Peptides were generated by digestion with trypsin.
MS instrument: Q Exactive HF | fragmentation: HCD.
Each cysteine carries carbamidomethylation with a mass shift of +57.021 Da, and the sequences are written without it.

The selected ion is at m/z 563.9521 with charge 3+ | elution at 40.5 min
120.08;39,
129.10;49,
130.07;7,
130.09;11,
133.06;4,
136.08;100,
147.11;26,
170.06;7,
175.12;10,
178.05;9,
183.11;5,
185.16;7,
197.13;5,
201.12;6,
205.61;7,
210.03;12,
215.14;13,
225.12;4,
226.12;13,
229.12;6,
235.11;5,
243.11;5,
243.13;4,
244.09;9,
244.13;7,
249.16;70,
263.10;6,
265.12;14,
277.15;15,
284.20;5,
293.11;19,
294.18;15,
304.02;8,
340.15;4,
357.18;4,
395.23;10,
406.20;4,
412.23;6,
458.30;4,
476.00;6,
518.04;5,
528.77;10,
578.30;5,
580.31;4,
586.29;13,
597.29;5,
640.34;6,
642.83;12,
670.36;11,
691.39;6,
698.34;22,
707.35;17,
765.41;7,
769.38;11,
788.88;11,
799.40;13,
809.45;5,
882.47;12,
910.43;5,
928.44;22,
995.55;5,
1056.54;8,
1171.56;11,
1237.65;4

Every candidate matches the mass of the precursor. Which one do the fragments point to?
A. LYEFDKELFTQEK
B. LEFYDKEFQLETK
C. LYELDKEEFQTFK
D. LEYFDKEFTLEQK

Choice C (LYELDKEEFQTFK). How many b and y ions match? 7 for A, 4 for B, 15 for C and 6 for D.

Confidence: 0.99
Marked peaks:
120.08: imm F
129.10: y1-H2O
130.09: y1-NH3
136.08: imm Y
147.11: y1
201.12: int(LD-CO)
215.14: int(EL-CO)
225.12: int(EL-H2O)
229.12: int(LD)
243.13: int(EL)
244.13: int(DK)
249.16: a2
265.12: int(YE-CO)
277.15: b2
293.11: int(YE)
294.18: y2
395.23: y3
406.20: b3
528.77: y8 2+
586.29: y9 2+
642.83: y10 2+
670.36: y5
698.34: y11-H2O 2+
707.35: y11 2+
788.88: y12 2+
799.40: y6
910.43: y7-H2O
928.44: y7
1056.54: y8
1171.56: y9